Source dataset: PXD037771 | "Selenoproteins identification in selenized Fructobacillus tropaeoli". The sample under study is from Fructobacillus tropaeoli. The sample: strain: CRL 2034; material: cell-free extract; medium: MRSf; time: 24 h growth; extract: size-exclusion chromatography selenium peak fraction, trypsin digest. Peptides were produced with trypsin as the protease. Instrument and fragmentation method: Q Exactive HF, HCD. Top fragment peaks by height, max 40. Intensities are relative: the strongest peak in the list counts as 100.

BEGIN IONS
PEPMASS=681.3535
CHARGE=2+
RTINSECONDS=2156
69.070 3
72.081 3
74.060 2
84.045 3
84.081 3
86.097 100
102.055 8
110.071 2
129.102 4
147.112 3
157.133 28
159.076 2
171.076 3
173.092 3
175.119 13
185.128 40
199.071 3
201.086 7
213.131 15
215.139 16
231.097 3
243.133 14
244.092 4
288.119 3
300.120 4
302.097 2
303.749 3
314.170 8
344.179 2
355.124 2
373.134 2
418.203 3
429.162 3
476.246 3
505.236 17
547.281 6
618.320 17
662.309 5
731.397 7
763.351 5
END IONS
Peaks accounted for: y1 (175.12), y3 (418.20), y4 (505.24), y5 (618.32), y6 (731.40), b2 (185.13), b3 (314.17), a2 (157.13), int(AE-CO) (173.09), int(AE) (201.09), int(EI-CO) (215.14), int(TE) (231.10), int(EI) (243.13), int(NE) (244.09), int(AES) (288.12), int(TEI) (344.18), immonium T (74.06), immonium E-H2O (84.05), immonium L/I (86.10), immonium E (102.06)
Proposed sequence: IAESTEIISNER
Confidence: 0.90
Modified residues: none
Molecular formula: C56H96N16O23
Monoisotopic mass: 1360.6834 Da
Precursor mass error: +6.6 ppm
Explained intensity: 79%
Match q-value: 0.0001
Organism: Fructobacillus tropaeoli
Precursor neutral mass: 1360.692 Da
Order not shown by the fragments: I1-A2, S4-E6, N10-E11